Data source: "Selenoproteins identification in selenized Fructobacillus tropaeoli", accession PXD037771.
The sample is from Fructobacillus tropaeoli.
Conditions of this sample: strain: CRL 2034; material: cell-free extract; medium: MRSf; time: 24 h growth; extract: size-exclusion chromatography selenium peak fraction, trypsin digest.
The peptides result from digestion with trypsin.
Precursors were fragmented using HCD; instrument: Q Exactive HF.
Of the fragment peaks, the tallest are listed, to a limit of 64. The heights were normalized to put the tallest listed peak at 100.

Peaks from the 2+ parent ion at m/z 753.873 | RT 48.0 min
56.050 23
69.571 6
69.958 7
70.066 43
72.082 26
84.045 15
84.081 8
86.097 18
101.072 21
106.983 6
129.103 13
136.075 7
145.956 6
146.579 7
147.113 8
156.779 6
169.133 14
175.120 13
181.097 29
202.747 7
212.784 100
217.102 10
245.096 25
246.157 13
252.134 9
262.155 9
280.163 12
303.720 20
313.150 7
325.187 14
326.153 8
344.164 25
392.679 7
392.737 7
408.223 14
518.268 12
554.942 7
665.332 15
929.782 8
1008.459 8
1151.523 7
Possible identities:
1) M(+15.99)PVQLQEFGSQAR, probability 99%
Elemental formula: C64H103N19O21S; Monoisotopic mass: 1505.7297 Da; Protein: N5-carboxyaminoimidazole ribonucleotide mutase (purE, A0A3F3H1G8); Position in protein: 42-54; Taxon: Fructobacillus tropaeoli; Observed mass: 1505.731 Da; Residues whose order the peaks leave open: M1-P2, Q4-E7, G9-Q11
Assigned peaks: P immonium at 70.066, V immonium at 72.082, E-H2O immonium at 84.045, L/I immonium at 86.097, Q immonium at 101.072, y1 at 175.120, b2-CH4SO at 181.097, a2 at 217.102, b2 at 245.096, y2 at 246.157, b3-CH4SO at 280.163, int. PVQ at 325.187, b3-H2O at 326.153, b3 at 344.164, b4-CH4SO at 408.223, y5 at 518.268, y6 at 665.332